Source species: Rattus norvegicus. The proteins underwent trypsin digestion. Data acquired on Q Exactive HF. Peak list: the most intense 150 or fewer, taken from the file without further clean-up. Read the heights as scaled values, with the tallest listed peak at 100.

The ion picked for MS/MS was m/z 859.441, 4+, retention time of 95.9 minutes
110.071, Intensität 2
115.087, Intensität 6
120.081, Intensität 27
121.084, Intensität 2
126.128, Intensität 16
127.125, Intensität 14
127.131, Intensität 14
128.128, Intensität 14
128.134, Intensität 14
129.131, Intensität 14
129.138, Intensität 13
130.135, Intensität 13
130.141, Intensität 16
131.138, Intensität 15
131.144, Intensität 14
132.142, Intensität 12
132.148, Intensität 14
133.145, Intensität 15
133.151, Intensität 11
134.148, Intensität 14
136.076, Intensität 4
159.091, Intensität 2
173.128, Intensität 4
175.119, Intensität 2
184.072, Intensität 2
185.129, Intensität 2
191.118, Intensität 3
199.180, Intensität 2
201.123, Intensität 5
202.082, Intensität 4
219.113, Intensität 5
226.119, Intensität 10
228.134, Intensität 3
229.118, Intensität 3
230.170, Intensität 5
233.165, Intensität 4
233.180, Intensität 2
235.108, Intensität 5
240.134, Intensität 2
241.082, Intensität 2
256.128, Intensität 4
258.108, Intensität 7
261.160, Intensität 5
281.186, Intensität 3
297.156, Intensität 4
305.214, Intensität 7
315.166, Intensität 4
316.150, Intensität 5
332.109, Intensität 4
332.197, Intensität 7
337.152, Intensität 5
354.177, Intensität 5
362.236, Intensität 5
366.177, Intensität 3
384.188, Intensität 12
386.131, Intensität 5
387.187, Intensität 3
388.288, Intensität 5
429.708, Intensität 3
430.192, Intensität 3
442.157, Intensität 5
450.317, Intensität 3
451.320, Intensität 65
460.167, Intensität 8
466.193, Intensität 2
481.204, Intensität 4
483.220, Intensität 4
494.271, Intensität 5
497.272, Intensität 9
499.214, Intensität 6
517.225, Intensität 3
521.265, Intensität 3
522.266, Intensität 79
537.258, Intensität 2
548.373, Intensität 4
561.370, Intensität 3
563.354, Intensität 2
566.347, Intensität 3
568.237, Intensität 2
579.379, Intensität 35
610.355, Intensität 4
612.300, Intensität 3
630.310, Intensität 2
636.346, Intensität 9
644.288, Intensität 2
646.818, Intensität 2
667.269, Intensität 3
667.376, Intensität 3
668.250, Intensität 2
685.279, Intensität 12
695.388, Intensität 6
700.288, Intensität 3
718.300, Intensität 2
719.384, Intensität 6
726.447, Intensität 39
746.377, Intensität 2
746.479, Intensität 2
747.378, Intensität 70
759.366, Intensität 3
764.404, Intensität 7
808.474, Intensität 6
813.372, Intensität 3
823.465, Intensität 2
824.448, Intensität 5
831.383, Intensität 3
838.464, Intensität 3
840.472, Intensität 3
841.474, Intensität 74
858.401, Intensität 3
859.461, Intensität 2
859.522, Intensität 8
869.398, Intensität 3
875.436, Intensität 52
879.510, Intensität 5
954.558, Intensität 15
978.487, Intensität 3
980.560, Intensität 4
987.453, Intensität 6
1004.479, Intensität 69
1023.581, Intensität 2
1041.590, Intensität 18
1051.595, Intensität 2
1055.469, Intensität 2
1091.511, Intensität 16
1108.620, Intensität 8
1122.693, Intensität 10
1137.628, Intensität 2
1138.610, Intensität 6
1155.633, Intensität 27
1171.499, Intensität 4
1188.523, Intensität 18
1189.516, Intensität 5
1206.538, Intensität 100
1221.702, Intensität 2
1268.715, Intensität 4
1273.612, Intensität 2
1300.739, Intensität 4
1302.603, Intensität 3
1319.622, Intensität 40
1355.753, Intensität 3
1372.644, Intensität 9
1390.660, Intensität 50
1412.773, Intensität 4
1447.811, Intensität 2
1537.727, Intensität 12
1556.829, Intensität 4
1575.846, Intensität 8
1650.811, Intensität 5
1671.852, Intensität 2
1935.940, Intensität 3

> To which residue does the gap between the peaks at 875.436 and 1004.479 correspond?
Spacing 129.043 -> glutamate (E), residue mass 129.043.

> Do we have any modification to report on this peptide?
Yes, the peptide is modified: a TMTpro tag on the N-terminus, carbamidomethylation on C2 and a TMTpro tag on K26.

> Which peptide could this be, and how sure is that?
{"[TMTpro]-GC[Carbamidomethyl]PQQESDIAFLIDGSGSINSIDFQK[TMTpro]": 0.99}

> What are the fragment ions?
120.081: immonium F, 121.084: immonium F isotope, 126.128: reporter ion, 127.125: reporter ion, 127.131: reporter ion, 128.128: reporter ion, 128.134: reporter ion, 129.131: reporter ion, 129.138: reporter ion, 130.135: reporter ion, 130.141: reporter ion, 131.138: reporter ion, 131.144: reporter ion, 132.142: reporter ion, 132.148: reporter ion, 133.145: reporter ion, 133.151: reporter ion, 134.148: reporter ion, 173.128: int(SI-CO), 184.072: int(NS-H2O), 185.129: int(IA), 191.118: int(AF-CO), 201.123: int(SI), 202.082: int(NS), 219.113: int(AF), 226.119: int(PQ), 228.134: int(IN), 229.118: int(DI), 233.165: int(FL-CO), 258.108: int(QE), 261.160: int(FL), 297.156: int(SIN-H2O), 305.214: whole tag, 315.166: int(SIN), 316.150: int(SDI), 332.109: int(ESD), 332.197: int(IAF), 354.177: int(PQQ), 362.236: b1, 387.187: int(SDIA), 430.192: int(NSID), 451.320: y1, 460.167: int(QESD), 483.220: int(PQQE), 494.271: a2, 522.266: b2, 561.370: y2-H2O, 579.379: y2, 685.279: int(PQQESD), 719.384: a4, 726.447: y3, 747.378: b4, 823.465: y4-H2O, 824.448: y4-NH3, 841.474: y4, 875.436: b5, 954.558: y5, 987.453: b6-NH3, 1004.479: b6, 1023.581: y6-H2O, 1041.590: y6, 1091.511: b7, 1137.628: y7-H2O, 1138.610: y7-NH3, 1155.633: y7, 1188.523: b8-H2O, 1206.538: b8, 1268.715: y8, 1302.603: b9-NH3, 1319.622: b9, 1355.753: y9, 1372.644: b10-H2O, 1390.660: b10, 1412.773: y10, 1537.727: b11, 1556.829: y12, 1650.811: b12, 1671.852: y13, 1935.940: b15

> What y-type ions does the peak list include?
y1, y2, y3, y4, y5, y6, y7, y8, y9, y10, y12 and y13.

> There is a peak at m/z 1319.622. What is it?
The ion b9 accounts for m/z 1319.622: the first 9 residues (GCPQQESDI), charge 1+.

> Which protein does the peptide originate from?
Integrin subunit alpha D (Itgam, A0A0G2K4L8), residues 143 to 168; it is shared, with other genes numbering 1.

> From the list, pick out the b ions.
b1, b2, b4, b5, b6, b7, b8, b9, b10, b11, b12 and b15.